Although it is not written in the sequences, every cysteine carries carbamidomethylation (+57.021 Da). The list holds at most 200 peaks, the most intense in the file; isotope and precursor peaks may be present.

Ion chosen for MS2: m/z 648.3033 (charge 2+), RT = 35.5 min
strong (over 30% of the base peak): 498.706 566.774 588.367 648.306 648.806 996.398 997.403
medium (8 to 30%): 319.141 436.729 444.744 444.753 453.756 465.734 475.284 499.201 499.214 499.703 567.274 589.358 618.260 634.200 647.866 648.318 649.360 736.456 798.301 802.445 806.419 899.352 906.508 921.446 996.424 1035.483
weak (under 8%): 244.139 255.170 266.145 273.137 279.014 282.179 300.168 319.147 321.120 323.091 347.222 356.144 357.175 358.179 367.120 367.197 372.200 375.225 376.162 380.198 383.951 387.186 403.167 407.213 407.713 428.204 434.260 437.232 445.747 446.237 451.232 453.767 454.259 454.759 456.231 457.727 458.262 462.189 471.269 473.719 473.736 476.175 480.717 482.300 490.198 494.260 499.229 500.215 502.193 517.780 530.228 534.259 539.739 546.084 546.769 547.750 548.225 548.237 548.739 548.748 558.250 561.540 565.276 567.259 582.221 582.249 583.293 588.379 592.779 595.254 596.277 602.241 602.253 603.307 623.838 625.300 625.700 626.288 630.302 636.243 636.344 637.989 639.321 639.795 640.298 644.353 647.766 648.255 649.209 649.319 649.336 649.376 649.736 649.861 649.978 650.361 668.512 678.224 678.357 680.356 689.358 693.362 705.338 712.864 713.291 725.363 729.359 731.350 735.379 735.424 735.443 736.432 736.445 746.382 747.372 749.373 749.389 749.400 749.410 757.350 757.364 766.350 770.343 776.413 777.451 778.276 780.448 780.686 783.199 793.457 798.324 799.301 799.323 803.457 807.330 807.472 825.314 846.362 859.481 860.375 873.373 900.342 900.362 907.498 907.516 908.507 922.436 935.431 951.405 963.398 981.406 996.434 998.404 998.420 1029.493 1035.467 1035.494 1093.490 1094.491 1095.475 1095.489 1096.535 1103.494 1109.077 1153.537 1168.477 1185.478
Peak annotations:
y4+: 565.276
y5+: 678.357
y6+: 749.400
y7+: 806.419
y8+: 921.446
y9+: 1035.483
y10++: 566.774
b4+: 490.198
b6+: 618.260
b7+: 731.350
b8+: 860.375
y4-NH3+: 548.237
y10-NH3++: 558.250
b10-H2O+: 1103.494
parent-NH3++: 639.795
parent++: 648.306
y10++ isotope: 567.274
parent-NH3++ isotope: 640.298
parent++ isotope: 648.806
Possible peptides:
1. YPNDGAIEW[Trp->Kynurenin]AR [35%]
2. another sequence or form [65%]

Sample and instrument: The sample originates from Candidatus Lokiarchaeum ossiferum. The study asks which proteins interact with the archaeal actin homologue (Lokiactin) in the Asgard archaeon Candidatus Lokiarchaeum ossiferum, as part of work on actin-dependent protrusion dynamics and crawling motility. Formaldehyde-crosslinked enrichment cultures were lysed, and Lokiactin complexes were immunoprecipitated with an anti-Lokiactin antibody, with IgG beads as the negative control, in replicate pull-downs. The sample: material: formaldehyde-crosslinked cell lysate; treatment: anti-Lokiactin antibody pull-down; extract: immunoprecipitation, on-bead digest. Peptides were generated by digestion with trypsin. The instrument in this experiment was timsTOF HT.